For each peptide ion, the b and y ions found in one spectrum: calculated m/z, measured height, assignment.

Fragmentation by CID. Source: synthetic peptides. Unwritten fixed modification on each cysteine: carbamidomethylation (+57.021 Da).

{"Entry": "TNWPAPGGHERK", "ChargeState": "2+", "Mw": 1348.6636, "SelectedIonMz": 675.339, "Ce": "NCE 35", "m_z": [1134.580,1047.464,948.501,851.448,781.363,780.411,683.358,667.320,626.337,624.815,602.286,570.267,569.315,567.794,524.236,499.230,474.754,459.714,432.257,426.228,402.177,390.709,342.183,303.214,216.098], "abundance": [24,36,305,26,353,187,5,1000,43,13,48,53,105,108,17,17,138,9,28,15,96,48,5,69,114], "ion": ["y10","b10","y9","y8","b8","y7","y6","b6","y5","y11++","b11++","b5","y4","y10++","b10++","b4","y9++","b9++","y3","y8++","b3","y7++","y6++","y2","b2"]}

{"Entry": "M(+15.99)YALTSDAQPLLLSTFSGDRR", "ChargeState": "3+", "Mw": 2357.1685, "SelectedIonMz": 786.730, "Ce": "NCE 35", "m_z": [1675.876,1621.814,1489.812,1433.734,1361.754,1320.650,1264.701,1207.566,1151.617,1092.536,1038.533,1024.542,997.430,989.024,925.449,869.371,838.442,838.417,798.334,780.928,745.410,737.369,683.307,681.380,596.275,590.300,576.312,503.268,495.227,463.228,446.247,382.143,369.188,331.220,311.106,252.138,223.627], "abundance": [1,1,3,8,3,3,3,9,58,60,109,1000,32,710,27,44,302,302,28,76,61,94,62,125,69,32,37,31,115,19,46,403,28,60,201,3,2], "ion": ["y15","b15","y13","b13","y12","b12","y11","b11","y10","b20++","y9","y19++","b9","y18++","y8","b8","y15++","y7","b7","y14++","y13++","y6","b6","y12++","b5","y5","y10++","y4","b4","y8++","y3","b3","y6++","y2","b2","y4++","y3++"]}

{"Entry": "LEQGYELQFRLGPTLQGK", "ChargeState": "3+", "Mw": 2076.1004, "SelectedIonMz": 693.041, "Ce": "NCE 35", "m_z": [1486.838,1377.716,1357.795,1116.652,1108.531,982.515,969.584,961.463,937.494,917.994,873.465,853.965,833.404,825.454,813.483,766.399,743.922,720.320,717.872,700.399,689.362,679.401,643.377,632.820,622.859,591.277,558.830,546.325,485.296,445.277,428.214,407.245,371.193,332.193,322.192,243.134,223.142,204.134], "abundance": [1,1,1,2,13,70,3,23,9,1000,10,706,27,189,55,7,215,21,15,46,1,95,75,43,73,38,118,12,54,10,21,6,46,12,17,91,3,1], "ion": ["y13","b11","y12","y10","b9","y17++","y9","b8","b16++","y16++","b15++","y15++","b7","y14++","y8","b13++","y13++","b6","b12++","y7","b11++","y12++","y6","b10++","y11++","b5","y10++","y5","y9++","y4","b4","y8++","b3","y3","y6++","b2","y4++","y2"]}

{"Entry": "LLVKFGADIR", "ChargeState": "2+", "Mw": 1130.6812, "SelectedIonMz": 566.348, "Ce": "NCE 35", "m_z": [1018.604,957.577,905.520,844.493,806.452,729.466,678.357,658.429,601.407,531.289,509.806,479.292,474.267,454.339,453.264,403.730,403.230,365.237,339.682,326.244,301.207,288.203,266.148,227.175,175.119], "abundance": [5,43,178,510,331,28,1000,33,156,446,144,16,53,94,456,250,35,6,10,76,4,510,4,177,40], "ion": ["y9","b9","y8","b8","y7","b7","y6","b6","b5","y5","y9++","b9++","y4","b4","y8++","y7++","y3","b7++","y6++","b3","b5++","y2","y5++","b2","y1"]}

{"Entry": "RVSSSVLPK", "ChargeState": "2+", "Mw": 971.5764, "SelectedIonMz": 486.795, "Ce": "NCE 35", "m_z": [826.478,816.483,729.425,717.414,630.382,616.341,543.350,517.273,456.318,430.241,413.743,365.216,359.211,357.250,343.209,315.695,308.674,272.179,259.140,256.177,244.166,147.113], "abundance": [2,14,1000,4,3,128,1,10,6,4,11,9,2,41,1,1,2,1,1,1,372,19], "ion": ["b8","y8","b7","y7","y6","b6","y5","b5","y4","b4","b8++","b7++","y7++","y3","b3","y6++","b6++","y5++","b5++","b2","y2","y1"]}

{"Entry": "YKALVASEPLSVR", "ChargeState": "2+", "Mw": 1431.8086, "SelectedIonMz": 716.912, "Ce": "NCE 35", "m_z": [1269.753,1258.704,1159.636,1141.658,1072.604,1070.620,959.520,957.536,862.467,858.468,787.431,733.424,700.399,646.392,635.380,580.322,575.355,571.356,571.332,480.263,479.272,476.287,474.303,394.219,367.216,363.203,361.219,350.703,323.700,292.166,274.187], "abundance": [1,23,12,410,26,224,16,534,169,1000,433,51,167,186,42,6,302,341,341,2,3,112,11,6,8,58,24,2,10,105,9], "ion": ["y12","b12","b11","y11","b10","y10","b9","y9","b8","y8","y7","b7","y6","b6","y12++","b11++","b5","y5","y11++","b9++","y9++","b4","y4","y7++","b7++","b3","y3","y6++","b6++","b2","y2"]}

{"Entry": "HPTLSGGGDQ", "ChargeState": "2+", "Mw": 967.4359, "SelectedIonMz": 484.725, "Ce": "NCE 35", "m_z": [831.384,822.374,734.332,707.347,650.326,633.284,593.304,536.283,520.200,449.251,433.168,411.691,376.146,354.177,336.167,325.666,319.125,262.103,235.119,147.076], "abundance": [4,1000,70,352,252,44,170,358,330,425,282,346,95,36,39,13,109,178,177,229], "ion": ["y9","b9","y8","b8","b7","y7","b6","b5","y6","b4","y5","b9++","y4","b8++","b3","b7++","y3","y2","b2","y1"]}

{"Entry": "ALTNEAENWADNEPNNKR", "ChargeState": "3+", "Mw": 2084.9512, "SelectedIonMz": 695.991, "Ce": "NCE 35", "m_z": [1458.613,1357.624,1329.571,1215.528,1100.501,1057.502,1029.464,1007.964,986.465,956.427,951.422,900.898,871.438,843.877,779.356,757.395,743.837,729.341,679.316,628.353,622.294,600.299,531.300,529.262,529.255,493.736,436.223,417.257,400.219,379.201,314.680,303.214,286.176,266.154], "abundance": [1,1,3,2,3,4,4,5,5,13,1000,435,18,332,798,5,326,9,207,10,31,25,7,118,118,62,40,5,12,6,29,1,34,1], "ion": ["b13","y11","b12","b11","b10","y9","b9","y17++","y8","b17++","y16++","y15++","y7","y14++","y13++","y6","y12++","b7","y11++","y5","y10++","b6","y4","b5","y9++","y8++","y7++","y3","b4","y6++","y5++","y2","b3","y4++"]}

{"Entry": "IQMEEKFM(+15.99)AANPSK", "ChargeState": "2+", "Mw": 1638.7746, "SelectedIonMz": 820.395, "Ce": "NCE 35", "m_z": [1493.676,1398.639,1309.592,1267.599,1195.549,1138.556,1124.511,1053.474,1009.514,906.439,881.419,759.371,747.342,734.350,699.823,655.299,634.303,631.276,598.278,587.315,562.759,527.241,516.278,502.233,445.241,441.213,373.190,331.198,242.150,234.145], "abundance": [143,581,864,302,305,380,120,154,349,234,752,145,544,295,1000,153,82,282,110,404,27,18,221,121,303,44,160,582,88,14], "ion": ["b13","y12","b11","y11","b10","y10","b9","b8","y9","b7","y8","b6","b13++","y7","y12++","b11++","y11++","b5","b10++","y6","b9++","b8++","y5","b4","y4","y8++","b3","y3","b2","y2"]}

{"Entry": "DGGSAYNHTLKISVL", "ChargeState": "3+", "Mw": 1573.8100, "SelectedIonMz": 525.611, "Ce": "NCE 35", "m_z": [1344.654,1258.715,1187.678,1144.538,1024.615,1016.443,910.572,903.359,802.311,773.513,730.399,722.365,701.888,673.377,672.831,672.465,665.253,629.861,594.343,559.381,551.210,512.811,455.790,452.183,431.286,401.659,388.146,387.260,336.736,318.202,317.109,280.194,231.170,230.077,173.056], "abundance": [1,1,1,2,3,45,4,16,14,57,306,970,1000,491,101,101,150,917,855,54,34,180,80,85,29,40,54,21,5,22,61,10,28,51,94], "ion": ["b13","y11","y10","b11","y9","b10","y8","b9","b8","y7","y14++","b14++","y13++","y12++","b13++","y6","b7","y11++","y10++","y5","b6","y9++","y8++","b9++","y4","b8++","b5","y7++","y6++","y3","b4","y5++","y2","b3","b2"]}

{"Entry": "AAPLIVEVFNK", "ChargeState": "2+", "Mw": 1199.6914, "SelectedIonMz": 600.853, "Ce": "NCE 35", "m_z": [1058.625,1054.593,961.572,940.550,848.488,793.482,735.404,694.413,636.335,565.371,565.334,529.816,507.293,481.289,466.302,408.224,368.205,353.218,318.671,261.156,240.134], "abundance": [29,17,10,41,47,49,125,37,56,84,84,1000,41,1,90,46,1,25,1,30,6], "ion": ["y9","b10","y8","b9","y7","b8","y6","b7","y5","b6","y10++","y9++","y4","y8++","b5","y3","y6++","b4","y5++","y2","b3"]}